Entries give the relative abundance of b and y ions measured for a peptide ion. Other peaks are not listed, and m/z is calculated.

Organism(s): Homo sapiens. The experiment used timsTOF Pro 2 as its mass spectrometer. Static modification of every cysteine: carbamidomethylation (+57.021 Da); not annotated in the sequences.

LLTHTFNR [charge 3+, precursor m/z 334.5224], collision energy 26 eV
-----
289.16  201 "y(2)"
337.67  300 "y(5)^2"
357.20  75 "b(6)^2"
388.20  176 "y(6)^2"
414.22  138 "b(7)^2"
436.23  136 "y(3)"
537.28  999 "y(4)"
674.34  344 "y(5)"
775.38  355 "y(6)"
-----

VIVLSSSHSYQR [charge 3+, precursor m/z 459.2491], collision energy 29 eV
-----
213.16  498 "b(2)"
303.18  264 "y(2)"
345.67  319 "y(5)^2"
389.19  360 "y(6)^2"
432.70  366 "y(7)^2"
466.24  167 "y(3)"
476.22  240 "y(8)^2"
532.76  322 "y(9)^2"
553.27  662 "y(4)"
582.29  451 "y(10)^2"
638.84  375 "y(11)^2"
690.33  64 "y(5)"
777.36  516 "y(6)"
864.40  290 "y(7)"
951.43  999 "y(8)"
1064.51  179 "y(9)"
1163.58  53 "y(10)"
-----

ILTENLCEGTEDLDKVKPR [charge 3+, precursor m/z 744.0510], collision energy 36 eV
-----
272.17  543 "y(2)"
314.22  424 "y(5)^2"
328.22  698 "b(3)"
371.73  625 "y(6)^2"
400.27  506 "y(3)"
457.27  324 "b(4)"
485.79  520 "y(8)^2"
499.34  552 "y(4)"
571.31  100 "b(5)"
600.83  442 "y(10)^2"
627.43  132 "y(5)"
629.34  470 "y(11)^2"
684.39  50 "b(6)"
693.86  999 "y(12)^2"
742.46  146 "y(6)"
773.88  890 "y(13)^2"
830.42  652 "y(14)^2"
844.42  306 "b(7)"
855.54  205 "y(7)"
887.44  429 "y(15)^2"
915.94  351 "b(16)^2"
951.96  566 "y(16)^2"
970.57  192 "y(8)"
973.47  306 "b(8)"
1002.49  807 "y(17)^2"
1059.03  442 "y(18)^2"
1099.61  187 "y(9)"
1200.66  50 "y(10)"
1257.68  283 "y(11)"
1386.72  187 "y(12)"
1546.75  278 "y(13)"
-----

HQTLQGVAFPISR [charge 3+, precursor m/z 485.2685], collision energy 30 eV
-----
262.15  357 "y(2)"
266.12  339 "b(2)"
367.17  343 "b(3)"
375.24  105 "y(3)"
472.29  714 "y(4)"
480.26  310 "b(4)"
608.32  397 "b(5)"
619.36  721 "y(5)"
665.34  999 "b(6)"
690.39  548 "y(6)"
764.40  170 "b(7)"
789.46  151 "y(7)"
835.44  498 "b(8)"
846.48  508 "y(8)"
982.51  292 "b(9)"
-----

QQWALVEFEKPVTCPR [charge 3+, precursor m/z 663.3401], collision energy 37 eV
-----
365.19  230 "y(6)^2"
429.24  38 "y(7)^2"
432.20  190 "y(3)"
443.20  232 "b(3)"
493.76  192 "y(8)^2"
514.24  145 "b(4)"
533.25  165 "y(4)"
567.29  226 "y(9)^2"
627.32  125 "b(5)"
631.81  184 "y(10)^2"
632.32  262 "y(5)"
681.35  274 "y(11)^2"
728.39  141 "b(12)^2"
729.37  999 "y(6)"
737.89  161 "y(12)^2"
773.41  172 "y(13)^2"
778.91  18 "b(13)^2"
857.47  93 "y(7)"
858.92  206 "b(14)^2"
866.45  186 "y(14)^2"
907.45  121 "b(15)^2"
930.48  93 "y(15)^2"
986.51  111 "y(8)"
1133.58  123 "y(9)"
1262.62  202 "y(10)"
1361.69  67 "y(11)"
-----

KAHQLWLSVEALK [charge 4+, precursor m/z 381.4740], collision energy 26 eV
-----
260.20  529 "y(2)"
280.18  711 "y(5)^2"
331.23  635 "y(3)"
337.20  476 "b(3)"
382.71  599 "b(6)^2"
439.26  317 "b(7)^2"
460.28  505 "y(4)"
465.26  594 "b(4)"
482.77  500 "b(8)^2"
559.34  570 "y(5)"
578.34  999 "b(5)"
632.35  476 "b(11)^2"
646.38  388 "y(6)"
764.42  664 "b(6)"
877.50  400 "b(7)"
964.54  329 "b(8)"
-----

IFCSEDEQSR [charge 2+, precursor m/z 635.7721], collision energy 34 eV
-----
261.16  240 "b(2)"
421.19  137 "b(3)"
508.22  221 "b(4)"
519.25  234 "y(4)"
634.28  224 "y(5)"
637.27  312 "b(5)"
752.29  121 "b(6)"
763.32  234 "y(6)"
850.35  436 "y(7)"
881.33  113 "b(7)"
1010.38  999 "y(8)"
1157.45  48 "y(9)"
-----

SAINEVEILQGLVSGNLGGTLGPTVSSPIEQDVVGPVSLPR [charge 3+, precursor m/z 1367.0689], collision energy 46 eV
-----
272.16  345 "b(3)"
272.17  835 "y(2)"
334.71  78 "y(6)^2"
385.26  827 "y(3)"
472.29  853 "y(4)"
571.36  878 "y(5)"
614.31  500 "b(6)"
668.41  698 "y(6)"
725.43  525 "y(7)"
743.36  603 "b(7)"
753.42  999 "y(14)^2"
796.94  517 "y(15)^2"
824.50  560 "y(8)"
840.45  594 "y(16)^2"
889.99  723 "y(17)^2"
969.53  345 "b(9)"
989.04  345 "y(19)^2"
1017.55  680 "y(20)^2"
1074.09  965 "y(21)^2"
1097.58  637 "b(10)"
1154.61  172 "b(11)"
1181.63  982 "y(24)^2"
1267.69  500 "b(12)"
1295.70  198 "y(12)"
1323.71  922 "y(27)^2"
1367.22  525 "y(28)^2"
1453.79  637 "b(14)"
1679.90  620 "y(16)"
-----

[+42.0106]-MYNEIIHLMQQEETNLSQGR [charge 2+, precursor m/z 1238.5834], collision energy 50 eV
-----
943.43  384 "b(7)"
1033.49  700 "y(9)"
1056.52  700 "b(8)"
1161.55  470 "y(10)"
1187.56  512 "b(9)"
1289.61  999 "y(11)"
1315.62  470 "b(10)"
1420.65  179 "y(12)"
1443.68  495 "b(11)"
-----

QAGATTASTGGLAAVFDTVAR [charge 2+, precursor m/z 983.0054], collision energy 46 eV
-----
429.21  899 "b(5)"
446.27  100 "y(4)"
561.30  899 "y(5)"
688.33  999 "b(8)"
789.37  649 "b(9)"
807.44  480 "y(7)"
1062.59  649 "y(10)"
1087.54  609 "b(13)"
1364.72  430 "y(14)"
-----

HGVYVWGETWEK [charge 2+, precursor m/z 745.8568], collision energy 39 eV
-----
294.16  679 "b(3)"
457.22  999 "b(4)"
462.23  719 "y(3)"
556.29  943 "b(5)"
563.28  655 "y(4)"
692.33  408 "y(5)"
742.37  576 "b(6)"
749.35  559 "y(6)"
928.43  855 "b(8)"
935.43  591 "y(7)"
1029.48  456 "b(9)"
1034.49  727 "y(8)"
1197.56  503 "y(9)"
1215.56  176 "b(10)"
1296.63  208 "y(10)"
1344.60  400 "b(11)"
1353.65  216 "y(11)"
-----